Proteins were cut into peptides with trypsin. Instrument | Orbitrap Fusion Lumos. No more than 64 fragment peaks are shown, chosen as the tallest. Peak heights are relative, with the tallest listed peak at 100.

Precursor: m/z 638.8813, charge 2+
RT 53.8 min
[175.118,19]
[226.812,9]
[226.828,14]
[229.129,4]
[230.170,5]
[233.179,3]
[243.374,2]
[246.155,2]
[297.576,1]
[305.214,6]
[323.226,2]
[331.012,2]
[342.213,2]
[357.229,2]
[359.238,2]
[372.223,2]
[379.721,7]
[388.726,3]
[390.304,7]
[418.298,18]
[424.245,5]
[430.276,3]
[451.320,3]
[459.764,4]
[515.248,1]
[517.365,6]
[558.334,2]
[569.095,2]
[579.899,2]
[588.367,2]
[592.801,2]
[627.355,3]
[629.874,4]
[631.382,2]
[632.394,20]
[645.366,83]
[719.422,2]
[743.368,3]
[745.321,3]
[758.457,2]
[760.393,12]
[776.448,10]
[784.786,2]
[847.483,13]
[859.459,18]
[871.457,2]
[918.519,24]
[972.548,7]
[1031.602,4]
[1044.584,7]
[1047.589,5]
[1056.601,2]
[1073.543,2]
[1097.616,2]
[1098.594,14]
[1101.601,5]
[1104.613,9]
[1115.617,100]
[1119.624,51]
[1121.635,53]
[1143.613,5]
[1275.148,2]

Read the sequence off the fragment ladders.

In neutral form, the 2+ precursor at m/z 638.8813 has a mass of 1275.748 Da.

The y series goes from the C-terminus, and its starting value is water plus a proton (19.018):
y1 175.118: +156.100 = R
y2 246.155: +71.037 = A
y3 359.238: +113.083 = L/I
y4 430.276: +71.038 = A
y 558.334: +128.058 = possibly Q, or A + G
y 645.366: +87.032 = S
y 760.393: +115.027 = D
y 859.459: +99.066 = V
Between the last y ion and the whole peptide (MH+): 417.30 = L/I with the terminal +304.21

From a start of one proton (1.007), the b ions read from the N-terminal end:
b1 418.298: +417.291 = L/I with the terminal +304.21
b2 517.365: +99.067 = V
b3 632.394: +115.029 = D
b4 719.422: +87.028 = S
b5 776.448: +57.026 = G
b6 847.483: +71.035 = A
b7 918.519: +71.036 = A
b8 1031.602: +113.083 = L/I
Between the last b ion and the whole peptide (MH+ - H2O): 227.14 = possibly A + R, or L/I + N, or Q + V

(tmtpro)-LVDSGAAIAR is the matched peptide, and its calculated mass is 1275.747 Da. Caveat: nothing in these steps tells L from I.

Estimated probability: 0.99
Assigned peaks:
* 175.12 = y1
* 229.13 = y2-17
* 246.16 = y2
* 305.21 = whole tag
* 342.21 = y3-17
* 359.24 = y3
* 390.30 = a1
* 418.30 = b1
* 430.28 = y4
* 517.37 = b2
* 558.33 = y6
* 627.36 = y7-18
* 629.87 = prec-18^2
* 632.39 = b3
* 645.37 = y7
* 719.42 = b4
* 743.37 = y8-17
* 760.39 = y8
* 776.45 = b5
* 847.48 = b6
* 859.46 = y9
* 918.52 = b7
* 1031.60 = b8